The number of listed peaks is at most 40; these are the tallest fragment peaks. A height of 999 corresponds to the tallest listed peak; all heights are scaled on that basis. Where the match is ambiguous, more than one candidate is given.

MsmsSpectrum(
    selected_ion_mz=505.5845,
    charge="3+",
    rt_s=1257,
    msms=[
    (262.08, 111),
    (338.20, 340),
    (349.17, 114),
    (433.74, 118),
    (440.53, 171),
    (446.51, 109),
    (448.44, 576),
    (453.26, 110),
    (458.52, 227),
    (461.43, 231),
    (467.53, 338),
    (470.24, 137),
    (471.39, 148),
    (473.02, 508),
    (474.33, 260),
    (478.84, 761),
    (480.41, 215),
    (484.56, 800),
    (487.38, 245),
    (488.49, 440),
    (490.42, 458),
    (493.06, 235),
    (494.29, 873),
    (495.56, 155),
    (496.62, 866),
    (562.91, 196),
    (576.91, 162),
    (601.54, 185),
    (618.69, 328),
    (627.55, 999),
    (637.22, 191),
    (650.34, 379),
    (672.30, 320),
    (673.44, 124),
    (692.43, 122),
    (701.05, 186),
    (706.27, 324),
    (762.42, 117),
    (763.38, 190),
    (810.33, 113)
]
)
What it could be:
* NM(+15.99)EQTVKDLQHR 0.90
Modifications: oxidation on M2; Chemical formula: C61H103N21O22S; Monoisotopic mass: 1513.7307 Da; Error: +0.6 ppm
Fragment ions: [(448.44, "y7++"), (562.91, "y9++"), (627.55, "y10++"), (701.05, "y11++"), (262.08, "b2")]

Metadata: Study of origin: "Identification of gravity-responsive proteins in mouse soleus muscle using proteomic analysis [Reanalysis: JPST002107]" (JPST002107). The sample under study is from Mus musculus. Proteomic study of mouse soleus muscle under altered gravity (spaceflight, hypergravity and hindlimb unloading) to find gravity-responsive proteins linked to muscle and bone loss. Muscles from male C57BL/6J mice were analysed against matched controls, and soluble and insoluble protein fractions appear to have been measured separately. The sample: strain: C57BL/6J; material: soleus muscle; treatment: hindlimb unloading. The digestion used trypsin. The spectra were recorded on LTQ Orbitrap Elite. MS2 resolution: low (0.5 m/z tolerance).